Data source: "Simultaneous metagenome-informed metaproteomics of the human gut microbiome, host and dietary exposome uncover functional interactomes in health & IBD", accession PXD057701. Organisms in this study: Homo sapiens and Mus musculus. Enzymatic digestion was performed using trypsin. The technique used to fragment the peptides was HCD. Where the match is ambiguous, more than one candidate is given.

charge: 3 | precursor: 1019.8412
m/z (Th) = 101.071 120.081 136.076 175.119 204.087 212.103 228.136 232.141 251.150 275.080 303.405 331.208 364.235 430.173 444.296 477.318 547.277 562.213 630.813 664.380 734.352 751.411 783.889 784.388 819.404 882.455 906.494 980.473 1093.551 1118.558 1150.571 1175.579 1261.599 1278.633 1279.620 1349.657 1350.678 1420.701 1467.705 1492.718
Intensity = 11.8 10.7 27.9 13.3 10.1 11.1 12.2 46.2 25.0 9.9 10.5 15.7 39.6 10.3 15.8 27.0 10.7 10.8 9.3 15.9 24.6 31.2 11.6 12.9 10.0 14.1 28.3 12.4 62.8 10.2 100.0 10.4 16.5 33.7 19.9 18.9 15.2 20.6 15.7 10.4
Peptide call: IHILPSMNPDGYEVAAAQGPNMSGYLVGR, 99%
Modified residues: none
Formula: C134H209N37O41S2
Theoretical neutral mass: 3056.4848 Da
Explained intensity: 86%
Bond coverage: 20 of 28
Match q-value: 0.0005
Source protein: Carboxypeptidase N catalytic chain (Cpn1, Q9JJN5)
Protein positions: 123-151
Measured neutral mass: 3056.502 Da
Peak annotations: 101.071 is immonium Q; 136.076 is immonium Y; 175.119 is y_1; 212.103 is internal NP; 232.141 is y_2; 251.150 is b_2; 331.208 is y_3; 364.235 is b_3; 430.173 is internal PSMN; 444.296 is y_4; 477.318 is b_4; 547.277 is y_10++; 562.213 is internal PDGYE; 630.813 is y_12-H2O++; 664.380 is y_6; 734.352 is b_13++; 751.411 is y_7; 783.889 is b_14++; 784.388 is b_14++ 13C; 819.404 is b_15++; 882.455 is y_8; 906.494 is b_8; 1093.551 is y_10; 1118.558 is b_10; 1150.571 is y_11; 1175.579 is b_11; 1261.599 is y_12-NH3; 1278.633 is y_12; 1349.657 is y_13; 1420.701 is y_14; 1467.705 is b_13